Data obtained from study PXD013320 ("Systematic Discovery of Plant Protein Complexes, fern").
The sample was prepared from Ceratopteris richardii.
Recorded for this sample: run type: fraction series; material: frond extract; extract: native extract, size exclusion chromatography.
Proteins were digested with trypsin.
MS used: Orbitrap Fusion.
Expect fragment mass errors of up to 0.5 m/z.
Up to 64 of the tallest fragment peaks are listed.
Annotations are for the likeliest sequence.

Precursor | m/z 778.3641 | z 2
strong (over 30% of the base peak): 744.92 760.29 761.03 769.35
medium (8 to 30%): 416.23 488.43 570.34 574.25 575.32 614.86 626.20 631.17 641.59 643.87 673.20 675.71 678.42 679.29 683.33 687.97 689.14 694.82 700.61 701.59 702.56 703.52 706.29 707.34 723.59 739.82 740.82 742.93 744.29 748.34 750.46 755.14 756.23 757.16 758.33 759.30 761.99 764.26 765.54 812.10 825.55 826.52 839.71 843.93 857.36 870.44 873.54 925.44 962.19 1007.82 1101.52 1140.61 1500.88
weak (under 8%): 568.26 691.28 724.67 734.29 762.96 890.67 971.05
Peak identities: 769.35 = p-H2O++, 416.23 = y4, 683.33 = b5, 1140.61 = b10, 925.44 = b7, 744.29 = y8, 631.17 = y7, 574.25 = y6, 812.10 = b6, 873.54 = y9, 570.34 = b4, 1101.52 = y11
Candidate: C(cam)FFDIEIGGTPSGR
Confidence: 99%
Formula: C68H102N18O22S
Theoretical neutral mass: 1554.7137 Da
Cleavages seen: 7 of 13
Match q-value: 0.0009
Organism: Ceratopteris richardii
Measured neutral mass: 1554.714 Da